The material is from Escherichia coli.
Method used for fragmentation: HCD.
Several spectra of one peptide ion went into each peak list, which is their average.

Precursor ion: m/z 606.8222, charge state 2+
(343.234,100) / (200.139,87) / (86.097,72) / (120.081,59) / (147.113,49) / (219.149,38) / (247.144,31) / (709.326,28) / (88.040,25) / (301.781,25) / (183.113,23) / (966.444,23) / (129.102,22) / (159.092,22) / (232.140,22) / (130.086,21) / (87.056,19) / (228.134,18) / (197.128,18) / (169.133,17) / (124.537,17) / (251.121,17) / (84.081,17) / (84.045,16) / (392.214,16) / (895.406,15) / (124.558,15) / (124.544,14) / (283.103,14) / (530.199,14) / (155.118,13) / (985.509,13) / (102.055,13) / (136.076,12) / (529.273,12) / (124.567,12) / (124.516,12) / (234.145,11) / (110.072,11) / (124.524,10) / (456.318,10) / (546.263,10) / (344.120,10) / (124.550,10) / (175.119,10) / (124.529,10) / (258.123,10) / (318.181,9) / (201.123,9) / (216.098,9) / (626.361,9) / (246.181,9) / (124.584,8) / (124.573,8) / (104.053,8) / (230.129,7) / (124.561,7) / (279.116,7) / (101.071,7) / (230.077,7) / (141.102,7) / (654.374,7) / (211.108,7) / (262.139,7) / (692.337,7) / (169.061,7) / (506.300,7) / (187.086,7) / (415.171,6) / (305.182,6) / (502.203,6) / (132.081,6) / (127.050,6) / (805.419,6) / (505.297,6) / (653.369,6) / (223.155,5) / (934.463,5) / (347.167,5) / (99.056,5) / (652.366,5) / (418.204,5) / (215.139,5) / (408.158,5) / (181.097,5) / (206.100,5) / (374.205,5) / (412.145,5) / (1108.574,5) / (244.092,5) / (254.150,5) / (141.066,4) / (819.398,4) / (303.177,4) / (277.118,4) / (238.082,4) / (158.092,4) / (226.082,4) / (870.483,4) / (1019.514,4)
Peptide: NLDNNWIPVK (0.99)
Modifications: none | Elemental formula: C55H85N15O16 | Explained intensity: 38% | Backbone bonds with an ion: 6 of 9 | From protein: (S)-ureidoglycine aminohydrolase (allE, P75713) | Residues whose order the peaks leave open: N1-L2, N4-W6
Ions assigned:
343.23  y3
200.14  a2
86.10  Imm-L/I
147.11  y1
88.04  Imm-D
129.10  y1-H2O
159.09  Imm-W
130.09  y1-NH3
87.06  a1
228.13  b2
84.08  Imm-K-NH3
530.20  internal DNNW
985.51  y8
456.32  y4
344.12  internal DNN
246.18  y2
211.11  b2-NH3
415.17  internal NNW
870.48  y7